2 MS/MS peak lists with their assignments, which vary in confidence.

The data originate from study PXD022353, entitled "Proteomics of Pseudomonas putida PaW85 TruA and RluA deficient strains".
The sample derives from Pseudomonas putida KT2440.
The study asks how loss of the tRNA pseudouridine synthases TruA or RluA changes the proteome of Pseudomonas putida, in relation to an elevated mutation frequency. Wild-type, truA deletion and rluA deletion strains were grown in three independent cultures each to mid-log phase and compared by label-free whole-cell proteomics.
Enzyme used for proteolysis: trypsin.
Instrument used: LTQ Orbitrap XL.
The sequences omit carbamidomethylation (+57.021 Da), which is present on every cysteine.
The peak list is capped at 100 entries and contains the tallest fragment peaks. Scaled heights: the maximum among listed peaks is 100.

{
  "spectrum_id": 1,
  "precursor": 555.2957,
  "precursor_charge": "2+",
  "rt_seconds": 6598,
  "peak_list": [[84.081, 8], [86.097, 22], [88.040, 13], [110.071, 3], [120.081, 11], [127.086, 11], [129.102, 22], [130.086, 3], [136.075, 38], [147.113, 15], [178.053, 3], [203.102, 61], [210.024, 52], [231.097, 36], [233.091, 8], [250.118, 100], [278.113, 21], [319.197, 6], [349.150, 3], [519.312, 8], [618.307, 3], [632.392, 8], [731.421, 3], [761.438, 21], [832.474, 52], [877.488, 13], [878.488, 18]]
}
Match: NYAELSLATK
Estimated probability: 0.99
Fragment annotation:
250.118  a2
832.474  y8
136.075  Imm-Y
129.102  y1-H2O
86.097  Imm-L/I
278.113  b2
761.438  y7
147.113  y1
519.312  y5
632.392  y6
84.081  Imm-K-NH3
319.197  y3
349.150  b3
130.086  y1-NH3

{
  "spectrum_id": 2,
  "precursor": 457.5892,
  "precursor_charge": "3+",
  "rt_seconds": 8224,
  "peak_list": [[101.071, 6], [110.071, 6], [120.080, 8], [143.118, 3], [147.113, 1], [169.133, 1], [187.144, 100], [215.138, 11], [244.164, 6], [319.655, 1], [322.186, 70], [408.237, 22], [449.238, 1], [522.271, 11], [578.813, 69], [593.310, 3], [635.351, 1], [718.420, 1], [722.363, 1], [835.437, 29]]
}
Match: TILEHALRDFR
Estimated probability: 0.50
Close rivals: TIIEHALRDFR - 0.50
Leucine and isoleucine cannot be told apart here.
Fragment annotation for the leading candidate:
187.144  a2
322.186  y2
578.813  y9 2+
215.138  b2
522.271  y8 2+
120.080  Imm-F
110.071  Imm-H
593.310  y4
635.351  y10 2+
449.238  y7-NH3 2+